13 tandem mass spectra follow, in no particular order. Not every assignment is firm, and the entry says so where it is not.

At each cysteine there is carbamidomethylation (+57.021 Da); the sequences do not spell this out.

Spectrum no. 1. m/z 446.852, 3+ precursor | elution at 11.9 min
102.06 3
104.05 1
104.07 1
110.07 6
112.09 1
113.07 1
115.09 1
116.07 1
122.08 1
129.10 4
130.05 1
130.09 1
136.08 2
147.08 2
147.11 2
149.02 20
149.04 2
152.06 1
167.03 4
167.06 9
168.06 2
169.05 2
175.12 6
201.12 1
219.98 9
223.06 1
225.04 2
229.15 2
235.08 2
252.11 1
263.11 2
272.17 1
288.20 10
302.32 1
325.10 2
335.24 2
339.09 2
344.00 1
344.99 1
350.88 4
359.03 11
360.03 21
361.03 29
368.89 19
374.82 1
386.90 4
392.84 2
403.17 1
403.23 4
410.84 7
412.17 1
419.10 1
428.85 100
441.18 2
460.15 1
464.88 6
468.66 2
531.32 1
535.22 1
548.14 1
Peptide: NHEEEMKDLR plus a calcium ion in place of two protons (+37.947 Da), site not determined
Conf.: 0.40
Assignments: y1 at 175.12; y2 at 288.20; y3 at 403.23; y4 at 531.32; b2 at 252.11; b3 at 419.10; b4 at 548.14; b5²⁺ at 339.09; b7²⁺ at 468.66; y8-H2O²⁺ at 535.22; b2-NH3 at 235.08; b7-NH3²⁺ at 460.15; precursor-NH3³⁺ at 441.18; imm(E) at 102.06; imm(M) at 104.05; imm(H) at 110.07; imm(R-NH3) at 112.09

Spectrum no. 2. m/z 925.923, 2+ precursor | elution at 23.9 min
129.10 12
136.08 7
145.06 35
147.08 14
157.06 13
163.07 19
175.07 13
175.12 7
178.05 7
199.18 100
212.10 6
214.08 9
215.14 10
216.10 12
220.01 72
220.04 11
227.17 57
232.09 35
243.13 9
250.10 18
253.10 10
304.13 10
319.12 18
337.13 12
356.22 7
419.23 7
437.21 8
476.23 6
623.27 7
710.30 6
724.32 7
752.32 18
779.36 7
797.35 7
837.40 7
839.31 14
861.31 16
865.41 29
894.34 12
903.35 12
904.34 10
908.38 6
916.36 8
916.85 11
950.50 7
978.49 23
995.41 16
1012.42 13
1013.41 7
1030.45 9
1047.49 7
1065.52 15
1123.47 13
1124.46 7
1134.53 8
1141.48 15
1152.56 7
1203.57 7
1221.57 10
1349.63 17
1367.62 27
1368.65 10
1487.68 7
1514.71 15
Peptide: LLEGEDAHLSSSQFSSGS
Conf.: 0.99
Assignments: y2 at 163.07; y3 at 250.10; y4 at 337.13; b2 at 227.17; b3 at 356.22; b8 at 865.41; b9 at 978.49; b10 at 1065.52; b11 at 1152.56; b13 at 1367.62; b14 at 1514.71; y2-H2O at 145.06; y3-H2O at 232.09; y4-H2O at 319.12; b10-H2O at 1047.49; b11-H2O at 1134.53; b12-H2O at 1221.57; b13-H2O at 1349.63; a2 at 199.18; a8 at 837.40; a9 at 950.50; internal-SS-CO at 147.08; internal-SS-H2O at 157.06; internal-SS at 175.07; internal-LE-CO at 215.14; internal-SQ at 216.10; internal-LE at 243.13; internal-DAHL at 437.21

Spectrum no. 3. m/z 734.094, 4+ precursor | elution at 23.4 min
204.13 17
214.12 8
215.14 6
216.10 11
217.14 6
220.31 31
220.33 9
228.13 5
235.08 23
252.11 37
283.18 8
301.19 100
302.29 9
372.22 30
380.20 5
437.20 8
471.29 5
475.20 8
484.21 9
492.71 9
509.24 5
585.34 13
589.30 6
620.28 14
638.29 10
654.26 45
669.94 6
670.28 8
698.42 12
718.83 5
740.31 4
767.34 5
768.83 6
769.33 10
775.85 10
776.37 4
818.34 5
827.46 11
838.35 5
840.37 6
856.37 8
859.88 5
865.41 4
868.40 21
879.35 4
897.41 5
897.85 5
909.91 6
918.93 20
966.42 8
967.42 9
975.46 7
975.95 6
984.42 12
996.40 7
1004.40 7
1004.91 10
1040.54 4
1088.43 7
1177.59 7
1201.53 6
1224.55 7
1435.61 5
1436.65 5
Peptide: no peptide assigned

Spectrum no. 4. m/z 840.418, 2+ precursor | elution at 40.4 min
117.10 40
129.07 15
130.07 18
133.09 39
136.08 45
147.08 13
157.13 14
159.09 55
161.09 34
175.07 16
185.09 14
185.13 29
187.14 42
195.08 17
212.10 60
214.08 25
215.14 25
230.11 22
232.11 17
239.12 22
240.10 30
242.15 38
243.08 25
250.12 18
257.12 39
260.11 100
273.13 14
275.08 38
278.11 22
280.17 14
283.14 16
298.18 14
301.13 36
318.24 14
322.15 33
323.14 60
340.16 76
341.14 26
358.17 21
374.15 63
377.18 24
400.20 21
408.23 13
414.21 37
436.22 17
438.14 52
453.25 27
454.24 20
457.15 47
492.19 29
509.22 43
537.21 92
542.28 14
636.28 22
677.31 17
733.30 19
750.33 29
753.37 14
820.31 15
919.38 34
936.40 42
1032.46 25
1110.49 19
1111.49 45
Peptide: VCNYVNWIQQTIAA
Conf.: 0.99
Assignments: y2 at 161.09; b2 at 260.11; b3 at 374.15; b4 at 537.21; b5 at 636.28; b6 at 750.33; b7 at 936.40; b6-NH3 at 733.30; b7-NH3 at 919.38; b8-NH3 at 1032.46; a2 at 232.11; a4 at 509.22; internal-QQT-H2O at 340.16; internal-QQT at 358.17; internal-NYV at 377.18; internal-VNW at 400.20; internal-NWI at 414.21; internal-CNY at 438.14; imm(Y) at 136.08; imm(W) at 159.09

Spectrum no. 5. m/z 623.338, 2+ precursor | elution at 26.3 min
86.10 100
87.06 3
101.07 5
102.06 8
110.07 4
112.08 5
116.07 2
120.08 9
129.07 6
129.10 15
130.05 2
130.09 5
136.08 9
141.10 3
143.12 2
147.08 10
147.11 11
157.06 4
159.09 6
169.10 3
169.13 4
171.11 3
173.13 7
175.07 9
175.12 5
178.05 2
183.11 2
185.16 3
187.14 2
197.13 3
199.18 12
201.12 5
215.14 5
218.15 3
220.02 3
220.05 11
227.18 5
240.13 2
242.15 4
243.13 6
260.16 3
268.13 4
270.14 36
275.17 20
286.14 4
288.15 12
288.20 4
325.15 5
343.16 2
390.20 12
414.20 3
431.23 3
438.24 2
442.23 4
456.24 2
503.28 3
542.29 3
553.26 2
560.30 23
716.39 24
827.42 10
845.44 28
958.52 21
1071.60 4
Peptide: SSLLEK(+27.99)GLDGAK
Conf.: 0.90
Assignments: y1 at 147.11; y2 at 218.15; y3 at 275.17; y4 at 390.20; y5 at 503.28; y6 at 560.30; y7 at 716.39; y8 at 845.44; y9 at 958.52; y10 at 1071.60; b2 at 175.07; b3 at 288.15; y1-H2O at 129.10; y1-NH3 at 130.09; y2-NH3 at 201.12; y6-H2O at 542.29; y8-H2O at 827.42; b2-H2O at 157.06; b3-H2O at 270.14; a2 at 147.08; a3 at 260.16; internal-GA-CO at 101.07; internal-GA at 129.07; internal-GL-CO at 143.12; internal-GL at 171.11; internal-LL-CO at 199.18; internal-LE-CO at 215.14; internal-LL at 227.18; internal-LE at 243.13; internal-EK(+27.99) at 286.14; internal-EK(+27.99)G-H2O at 325.15; internal-EK(+27.99)G at 343.16; internal-K(+27.99)GLD at 442.23; internal-LEK(+27.99)G at 456.24; imm(L/I) at 86.10; imm(E) at 102.06

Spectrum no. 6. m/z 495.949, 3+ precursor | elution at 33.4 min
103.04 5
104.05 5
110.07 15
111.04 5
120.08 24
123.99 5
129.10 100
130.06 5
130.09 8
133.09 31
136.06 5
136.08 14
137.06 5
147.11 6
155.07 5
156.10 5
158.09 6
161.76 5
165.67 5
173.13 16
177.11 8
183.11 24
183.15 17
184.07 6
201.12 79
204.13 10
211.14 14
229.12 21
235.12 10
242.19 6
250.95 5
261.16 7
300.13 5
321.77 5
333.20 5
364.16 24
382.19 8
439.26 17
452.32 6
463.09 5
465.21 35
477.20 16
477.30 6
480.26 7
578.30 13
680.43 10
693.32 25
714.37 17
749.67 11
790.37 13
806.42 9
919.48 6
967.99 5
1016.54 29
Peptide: LDIKPLLDLTCGK
Conf.: 0.99
Assignments: y1 at 147.11; y2 at 204.13; y3 at 364.16; y4 at 465.21; y5 at 578.30; y6 at 693.32; y8 at 919.48; y9 at 1016.54; b2 at 229.12; b6 at 680.43; y1-H2O at 129.10; y1-NH3 at 130.09; a2 at 201.12; internal-PLLD at 439.26; internal-IKPL at 452.32

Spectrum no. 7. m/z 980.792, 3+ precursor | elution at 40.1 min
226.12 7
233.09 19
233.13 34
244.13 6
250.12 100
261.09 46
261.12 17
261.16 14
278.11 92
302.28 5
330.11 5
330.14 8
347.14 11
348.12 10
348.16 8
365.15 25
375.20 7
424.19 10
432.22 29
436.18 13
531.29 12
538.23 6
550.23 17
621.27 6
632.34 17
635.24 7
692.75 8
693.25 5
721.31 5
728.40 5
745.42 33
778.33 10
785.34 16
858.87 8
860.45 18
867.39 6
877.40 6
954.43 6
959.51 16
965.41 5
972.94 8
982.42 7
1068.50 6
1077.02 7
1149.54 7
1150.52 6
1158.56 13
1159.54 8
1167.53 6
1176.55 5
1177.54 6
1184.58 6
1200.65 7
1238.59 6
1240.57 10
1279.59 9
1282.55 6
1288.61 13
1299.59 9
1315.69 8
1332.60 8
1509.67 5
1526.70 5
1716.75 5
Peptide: NYSPYYNTIDDLKDQIVDLTVGNNK plus a calcium ion in place of two protons (+37.947 Da), site not determined
Conf.: 0.90
Assignments: y2 at 261.16; y3 at 375.20; y4 at 432.22; y5 at 531.29; y6 at 632.34; y7 at 745.42; y8 at 860.45; y9 at 959.51; y11 at 1200.65; y19²⁺ at 1077.02; y20²⁺ at 1158.56; y22²⁺ at 1288.61; b2 at 278.11; b3 at 365.15; y2-NH3 at 244.13; y19-NH3²⁺ at 1068.50; b2-NH3 at 261.09; b3-H2O at 347.14; b3-NH3 at 348.12; b16-H2O²⁺ at 982.42; a2 at 250.12; internal-PY-CO at 233.13; internal-PY at 261.12; internal-YSP-H2O at 330.14; internal-YSP at 348.16; internal-PYY at 424.19; internal-PYYN at 538.23

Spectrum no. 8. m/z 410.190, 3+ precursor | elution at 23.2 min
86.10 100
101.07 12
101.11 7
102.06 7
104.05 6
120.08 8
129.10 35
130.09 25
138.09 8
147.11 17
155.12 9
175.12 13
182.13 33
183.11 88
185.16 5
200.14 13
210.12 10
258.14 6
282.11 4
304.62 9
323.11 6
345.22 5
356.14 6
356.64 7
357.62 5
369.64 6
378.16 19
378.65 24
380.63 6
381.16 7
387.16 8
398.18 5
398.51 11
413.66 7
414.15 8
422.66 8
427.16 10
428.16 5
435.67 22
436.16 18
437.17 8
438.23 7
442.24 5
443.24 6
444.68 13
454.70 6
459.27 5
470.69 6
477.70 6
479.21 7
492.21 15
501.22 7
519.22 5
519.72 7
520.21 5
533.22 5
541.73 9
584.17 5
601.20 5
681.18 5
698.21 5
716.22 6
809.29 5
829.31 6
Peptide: QVLDNLTMEK + a calcium ion in place of two protons (+37.947 Da) (site open)
Conf.: 0.40
Assignments: y1 at 147.11; y7²⁺ at 444.68; y8²⁺ at 501.22; y1-H2O at 129.10; y1-NH3 at 130.09; y2-H2O at 258.14; y7-H2O²⁺ at 435.67; y7-NH3²⁺ at 436.16; y8-H2O²⁺ at 492.21; b2-H2O at 210.12; a1 at 101.07; a2 at 200.14; imm(L/I) at 86.10; imm(K) at 101.11; imm(E) at 102.06; imm(M) at 104.05

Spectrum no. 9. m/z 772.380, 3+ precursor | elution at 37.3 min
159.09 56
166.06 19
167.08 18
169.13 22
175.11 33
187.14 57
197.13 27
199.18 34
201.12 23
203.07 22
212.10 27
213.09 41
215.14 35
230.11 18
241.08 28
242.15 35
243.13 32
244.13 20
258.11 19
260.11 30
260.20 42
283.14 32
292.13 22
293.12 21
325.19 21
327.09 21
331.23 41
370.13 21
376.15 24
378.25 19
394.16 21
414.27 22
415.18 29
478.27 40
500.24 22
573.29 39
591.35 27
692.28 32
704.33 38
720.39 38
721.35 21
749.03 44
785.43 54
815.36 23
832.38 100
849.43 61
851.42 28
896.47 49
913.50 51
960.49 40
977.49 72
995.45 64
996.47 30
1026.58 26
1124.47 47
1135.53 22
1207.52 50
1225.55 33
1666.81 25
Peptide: KSDLEMQYETLQEELM(+15.99)ALK
Conf.: 0.99
Assignments: y2 at 260.20; y3 at 331.23; y4 at 478.27; y5 at 591.35; y6 at 720.39; y7 at 849.43; y8 at 977.49; b5 at 573.29; b6 at 704.33; b7 at 832.38; b8 at 995.45; b9 at 1124.47; b10 at 1225.55; y4-CH4SO at 414.27; y7-CH4SO at 785.43; y8-CH4SO at 913.50; y9-CH4SO at 1026.58; b7-NH3 at 815.36; b10-H2O at 1207.52; internal-YET-H2O at 376.15; internal-YET at 394.16; internal-LQEE at 500.24

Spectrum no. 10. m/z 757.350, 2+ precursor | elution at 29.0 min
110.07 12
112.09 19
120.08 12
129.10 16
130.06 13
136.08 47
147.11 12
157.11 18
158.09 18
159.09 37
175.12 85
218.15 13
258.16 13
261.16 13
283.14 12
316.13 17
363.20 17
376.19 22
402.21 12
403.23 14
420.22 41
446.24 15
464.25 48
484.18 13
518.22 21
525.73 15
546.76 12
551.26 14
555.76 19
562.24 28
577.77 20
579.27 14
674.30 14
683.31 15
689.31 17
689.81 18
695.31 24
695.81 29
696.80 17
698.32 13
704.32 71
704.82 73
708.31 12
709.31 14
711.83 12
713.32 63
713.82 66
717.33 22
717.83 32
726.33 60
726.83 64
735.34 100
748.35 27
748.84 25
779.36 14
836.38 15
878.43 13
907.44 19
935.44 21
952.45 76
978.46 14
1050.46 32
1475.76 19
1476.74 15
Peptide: WELLQQVDTSTR and a calcium ion in place of two protons (+37.947 Da), position not fixed by the fragments
Conf.: 0.90
Assignments: y1 at 175.12; y3 at 363.20; y4 at 464.25; y5 at 579.27; b5 at 708.31; b6 at 836.38; b7 at 935.44; b8 at 1050.46; y1-H2O at 157.11; y1-NH3 at 158.09; y2-H2O at 258.16; y4-H2O at 446.24; y5-NH3 at 562.24; a7 at 907.44; precursor-H2O²⁺ at 748.35; precursor-NH3²⁺ at 748.84; imm(R-NH3) at 112.09; imm(W) at 159.09

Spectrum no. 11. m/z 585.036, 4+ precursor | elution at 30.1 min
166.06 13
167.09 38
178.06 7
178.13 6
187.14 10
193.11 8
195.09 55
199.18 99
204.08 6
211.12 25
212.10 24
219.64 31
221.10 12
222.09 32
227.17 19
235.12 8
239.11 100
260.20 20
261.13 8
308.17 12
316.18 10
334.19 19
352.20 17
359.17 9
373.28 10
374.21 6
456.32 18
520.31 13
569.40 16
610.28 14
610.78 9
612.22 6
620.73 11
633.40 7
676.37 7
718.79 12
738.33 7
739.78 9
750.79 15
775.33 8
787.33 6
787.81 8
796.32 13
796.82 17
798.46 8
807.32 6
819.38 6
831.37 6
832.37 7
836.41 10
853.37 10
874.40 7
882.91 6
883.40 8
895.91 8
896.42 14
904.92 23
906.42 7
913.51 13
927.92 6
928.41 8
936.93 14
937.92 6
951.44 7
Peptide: IITHPNFNGNTLDNDIM(+15.99)LIK and a calcium ion in place of two protons (+37.947 Da), position not fixed by the fragments
Conf.: 0.40
Assignments: y2 at 260.20; y3 at 373.28; y3²⁺ at 187.14; y4 at 520.31; y5 at 633.40; y16²⁺ at 936.93; b2 at 227.17; b6 at 676.37; y4-CH4SO at 456.32; y5-CH4SO at 569.40; y7-CH4SO at 836.41; y8-CH4SO at 951.44; y16-CH4SO²⁺ at 904.92; y16-H2O²⁺ at 927.92; y16-NH3²⁺ at 928.41; a2 at 199.18; internal-ITH-H2O at 334.19; internal-ITH at 352.20; internal-PNF at 359.17; internal-IM(+15.99)L at 374.21

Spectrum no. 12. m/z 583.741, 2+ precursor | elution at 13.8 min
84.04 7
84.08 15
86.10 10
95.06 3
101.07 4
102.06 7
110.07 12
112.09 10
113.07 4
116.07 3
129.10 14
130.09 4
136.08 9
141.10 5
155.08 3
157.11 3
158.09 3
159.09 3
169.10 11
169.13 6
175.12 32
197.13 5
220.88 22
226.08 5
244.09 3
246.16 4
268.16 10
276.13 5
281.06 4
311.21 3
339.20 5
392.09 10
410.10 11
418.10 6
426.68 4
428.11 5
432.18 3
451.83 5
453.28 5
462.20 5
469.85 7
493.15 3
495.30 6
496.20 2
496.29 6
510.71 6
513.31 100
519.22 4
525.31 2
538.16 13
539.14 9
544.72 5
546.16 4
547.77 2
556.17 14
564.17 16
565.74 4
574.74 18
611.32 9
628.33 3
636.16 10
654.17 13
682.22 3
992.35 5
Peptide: not identified

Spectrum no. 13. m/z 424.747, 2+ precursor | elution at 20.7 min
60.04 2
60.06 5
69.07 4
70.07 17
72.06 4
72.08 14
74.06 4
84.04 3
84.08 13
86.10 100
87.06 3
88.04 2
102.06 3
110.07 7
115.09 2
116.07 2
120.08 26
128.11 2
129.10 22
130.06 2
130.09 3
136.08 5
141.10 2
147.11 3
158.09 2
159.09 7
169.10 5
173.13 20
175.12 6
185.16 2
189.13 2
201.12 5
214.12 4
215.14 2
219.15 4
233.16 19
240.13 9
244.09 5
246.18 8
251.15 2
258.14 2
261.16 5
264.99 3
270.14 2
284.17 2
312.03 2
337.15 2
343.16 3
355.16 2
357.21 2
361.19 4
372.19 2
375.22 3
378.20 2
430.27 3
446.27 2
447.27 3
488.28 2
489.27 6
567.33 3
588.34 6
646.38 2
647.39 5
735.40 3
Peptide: IFVVDQK
Conf.: 0.45
Alternative assignments: IFNVVEK 0.15
Assignments (top candidate): y1 at 147.11; y4 at 489.27; y5 at 588.34; y6 at 735.40; b2 at 261.16; y1-H2O at 129.10; y1-NH3 at 130.09; y2-NH3 at 258.14; y3-H2O at 372.19; a2 at 233.16; internal-DQ at 244.09; internal-VDQ at 343.16; imm(V) at 72.08; imm(Q-NH3) at 84.04; imm(K-NH3) at 84.08; imm(L/I) at 86.10; imm(D) at 88.04; imm(F) at 120.08

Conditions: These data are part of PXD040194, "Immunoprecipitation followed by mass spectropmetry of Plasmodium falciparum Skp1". The sample analysed here came from Plasmodium falciparum 3D7. Saponin-isolated asexual parasites lysed in NP-40 buffer; GFP-Trap immunoprecipitation; SDS elution, short-stacked SDS-PAGE band, in-gel trypsin digestion; LC-MS/MS on Q Exactive HF with HCD fragmentation; Proteome Discoverer/Sequest HT results. Enzyme used for proteolysis: trypsin. The spectra come from Q Exactive HF, and fragmentation was by HCD.